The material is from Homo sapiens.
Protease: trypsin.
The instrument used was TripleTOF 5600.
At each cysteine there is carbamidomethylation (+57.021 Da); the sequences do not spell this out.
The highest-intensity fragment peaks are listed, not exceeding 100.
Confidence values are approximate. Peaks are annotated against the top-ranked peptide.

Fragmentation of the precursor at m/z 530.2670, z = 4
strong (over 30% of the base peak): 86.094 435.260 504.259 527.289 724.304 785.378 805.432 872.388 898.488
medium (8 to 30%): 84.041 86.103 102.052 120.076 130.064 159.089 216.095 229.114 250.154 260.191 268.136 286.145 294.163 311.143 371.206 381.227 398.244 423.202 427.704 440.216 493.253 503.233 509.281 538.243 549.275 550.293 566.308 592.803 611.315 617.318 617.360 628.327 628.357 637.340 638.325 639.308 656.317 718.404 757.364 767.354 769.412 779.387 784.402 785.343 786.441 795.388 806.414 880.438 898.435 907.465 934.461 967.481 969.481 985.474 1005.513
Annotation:
  504.259 y4
  617.360 y5 +I
  718.404 y6 +T
  805.432 y7 +S
  934.461 y8 +E
  1005.513 y9 +A
  527.289 b4
  785.378 b6 +EE
  493.253 b8^2+ +LS
  592.803 b10^2+ +QA
  268.136 b2-18
  381.227 b3-18
  509.281 b4-18
  638.325 b5-18
  639.308 b5-17
  767.354 b6-18
  880.438 b7-18
  967.481 b8-18
  86.094 L/I immonium
Proposed peptide: ERLQEELSQAESTIDELK
Probability correct: 0.99
Other possibilities: nothing close
Elemental formula: C88H148N24O36
Theoretical neutral mass: 2117.0488 Da
Mass error: -4.7 ppm
Share of listed intensity explained: 40%
Bonds covered: 9 of 17
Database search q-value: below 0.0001
Protein match: Dynactin subunit 1 (DCTN1, Q14203)
Observed mass: 2117.039 Da